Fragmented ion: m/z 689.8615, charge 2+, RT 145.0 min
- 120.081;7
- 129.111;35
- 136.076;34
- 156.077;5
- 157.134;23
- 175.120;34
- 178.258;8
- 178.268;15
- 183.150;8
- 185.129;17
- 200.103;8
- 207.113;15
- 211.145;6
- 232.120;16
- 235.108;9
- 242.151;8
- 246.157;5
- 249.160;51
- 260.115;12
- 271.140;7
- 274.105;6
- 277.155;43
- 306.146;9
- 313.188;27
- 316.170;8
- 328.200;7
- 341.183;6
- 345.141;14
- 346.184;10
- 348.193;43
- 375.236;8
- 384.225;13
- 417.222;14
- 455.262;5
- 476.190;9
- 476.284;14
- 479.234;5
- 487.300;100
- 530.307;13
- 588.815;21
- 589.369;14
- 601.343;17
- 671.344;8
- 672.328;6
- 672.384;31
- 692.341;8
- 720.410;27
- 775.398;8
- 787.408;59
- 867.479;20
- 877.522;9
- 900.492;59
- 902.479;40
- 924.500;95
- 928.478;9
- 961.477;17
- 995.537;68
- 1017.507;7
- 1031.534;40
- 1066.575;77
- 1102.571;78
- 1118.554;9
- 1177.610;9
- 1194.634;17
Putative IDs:
#1 YLAMLDAALAGNR (confident)
Modifications: none
Calculated mass: 1377.7075 Da
Error: +0.7 ppm
Matched intensity: 38%
Protein: ATP-dependent protease LA 2 protein (lonD, Q2K363)
Identified fragments:
136.076	imm. Y
175.120	y1
242.151	internal-LAG
249.160	a2
277.155	b2
316.170	internal-LAM
346.184	y3
348.193	b3
417.222	y4
479.234	b4
530.307	y5
601.343	y6
672.384	y7
787.408	y8
900.492	y9
1031.534	y10
1102.571	y11
Another precursor seems to contribute: ALQAAGFMITSIR [z=2] - b2 185.129, b3 313.188, y3 375.236, b4 384.225, b5 455.262, y4 476.284, y5 589.369, y6 720.410, y7 867.479, y8 924.500, y9 995.537, y10 1066.575, y11 1194.634

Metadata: The sample under study is from Rhizobium etli CFN 42. Recorded for this sample: strain: CFN42; material: free-living cells; setting: free-living culture; time: 6 h growth; medium: minimal medium with ammonium chloride and succinate. Protein digestion was performed with trypsin. The spectra come from LTQ, and fragmentation was by HCD.